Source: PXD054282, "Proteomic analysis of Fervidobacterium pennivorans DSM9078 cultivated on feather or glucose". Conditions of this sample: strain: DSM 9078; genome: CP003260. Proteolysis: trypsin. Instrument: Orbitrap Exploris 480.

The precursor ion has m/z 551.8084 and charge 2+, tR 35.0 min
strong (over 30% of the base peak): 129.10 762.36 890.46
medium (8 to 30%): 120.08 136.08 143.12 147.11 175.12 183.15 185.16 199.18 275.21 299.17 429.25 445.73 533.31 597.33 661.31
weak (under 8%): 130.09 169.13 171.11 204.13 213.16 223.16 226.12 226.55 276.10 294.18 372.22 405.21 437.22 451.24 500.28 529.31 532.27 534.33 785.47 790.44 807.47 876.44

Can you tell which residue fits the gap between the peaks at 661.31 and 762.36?
The residue matching the gap of 101.05 is threonine (T), residue mass 101.05.

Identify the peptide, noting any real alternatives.
VIKTEEVER (confident, 99%)

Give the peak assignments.
  175.12 y1
  532.27 y4
  661.31 y5
  762.36 y6
  890.46 y7
  445.73 y7 2+
  213.16 b2
  437.22 y7-NH3 2+
  185.16 a2

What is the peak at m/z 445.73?
Ion y7 2+ is the peak at m/z 445.73: the last 7 residues (KTEEVER), charge 2+.

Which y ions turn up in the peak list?
y1, y4, y5, y6 and y7.

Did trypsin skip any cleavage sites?
The sequence shows 1: after K3.

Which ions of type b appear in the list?
b2.